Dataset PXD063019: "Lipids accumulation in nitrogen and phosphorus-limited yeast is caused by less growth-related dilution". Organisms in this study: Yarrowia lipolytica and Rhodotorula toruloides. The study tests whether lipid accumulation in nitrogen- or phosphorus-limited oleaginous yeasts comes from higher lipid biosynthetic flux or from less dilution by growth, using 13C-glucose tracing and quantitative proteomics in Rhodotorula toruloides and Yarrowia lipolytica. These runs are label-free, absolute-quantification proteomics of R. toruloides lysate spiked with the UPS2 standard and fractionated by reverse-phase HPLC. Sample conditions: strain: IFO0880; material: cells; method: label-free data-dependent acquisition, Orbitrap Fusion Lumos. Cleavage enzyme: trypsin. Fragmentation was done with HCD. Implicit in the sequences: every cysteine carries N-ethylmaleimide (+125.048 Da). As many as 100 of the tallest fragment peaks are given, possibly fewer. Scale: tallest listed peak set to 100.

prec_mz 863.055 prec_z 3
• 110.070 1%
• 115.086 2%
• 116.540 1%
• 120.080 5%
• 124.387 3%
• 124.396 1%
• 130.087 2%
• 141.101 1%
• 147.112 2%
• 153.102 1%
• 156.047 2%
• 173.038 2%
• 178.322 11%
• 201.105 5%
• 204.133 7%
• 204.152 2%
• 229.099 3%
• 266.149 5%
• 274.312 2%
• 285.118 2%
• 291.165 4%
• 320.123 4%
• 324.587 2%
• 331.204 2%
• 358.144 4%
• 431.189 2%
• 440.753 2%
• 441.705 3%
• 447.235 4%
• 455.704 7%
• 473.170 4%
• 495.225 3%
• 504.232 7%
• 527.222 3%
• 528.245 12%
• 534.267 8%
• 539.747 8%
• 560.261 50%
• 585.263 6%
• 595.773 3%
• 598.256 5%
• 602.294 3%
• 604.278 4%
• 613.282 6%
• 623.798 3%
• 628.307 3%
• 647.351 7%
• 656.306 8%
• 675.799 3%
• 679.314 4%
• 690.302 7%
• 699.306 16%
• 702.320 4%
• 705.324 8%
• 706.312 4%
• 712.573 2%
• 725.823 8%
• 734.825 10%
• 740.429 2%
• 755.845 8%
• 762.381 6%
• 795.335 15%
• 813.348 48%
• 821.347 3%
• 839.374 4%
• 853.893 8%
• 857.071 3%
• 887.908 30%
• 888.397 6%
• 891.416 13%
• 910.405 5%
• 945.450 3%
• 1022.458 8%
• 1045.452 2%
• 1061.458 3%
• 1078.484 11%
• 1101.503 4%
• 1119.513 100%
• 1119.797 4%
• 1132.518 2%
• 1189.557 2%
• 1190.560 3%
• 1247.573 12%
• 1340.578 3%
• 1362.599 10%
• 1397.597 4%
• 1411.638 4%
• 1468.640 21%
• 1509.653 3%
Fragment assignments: 147.11 y1 +K, 204.13 y2 +G, 447.24 y4 +GW, 534.27 y5 +S, 647.35 y6 +L, 762.38 y7 +D, 891.42 y8 +E, 1022.46 y9 +M, 1119.51 y10 +P, 560.26 y10++, 1190.56 y11 +A, 595.77 y11++, 1247.57 y12 +G, 1362.60 y13 +D, 1509.65 y14 +F, 839.37 y16++ +PA, 887.91 y17++ +P, 527.22 b6, 598.26 b7 +A, 813.35 b9 +SQ, 910.41 b10 +P, 455.70 b10++, 504.23 b11++ +P, 1078.48 b12 +A, 539.75 b12++, 613.28 b13++ +F, 1340.58 b14 +D, 1397.60 b15 +G, 699.31 b15++, 1468.64 b16 +A, 734.83 b16++, 130.09 y1-NH3, 1101.50 y10-H2O, 285.12 b4-H2O, 795.34 b9-H2O, 495.23 b11-H2O++, 1061.46 b12-NH3, 604.28 b13-H2O++, 690.30 b15-H2O++, 725.82 b16-H2O++, 201.11 int(PM-CO), 229.10 int(PM), 266.15 int(PPA), 320.12 int(FDG), 358.14 int(PME), 431.19 int(PAFD), 473.17 int(PMED), 528.25 int(PPAFD), 585.26 int(PPAFDG), 110.07 H immonium, 120.08 F immonium
Candidate: ASGSSHASQPPAFDGAPMEDLSGWGK (prob. 99%)
PTMs: none | Calculated monoisotopic mass: 2586.1445 Da | Share of listed intensity explained: 80% | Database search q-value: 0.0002 | Neutral mass: 2586.143 Da | Order not shown by the fragments: A1-H6, S8-Q9, G23-W24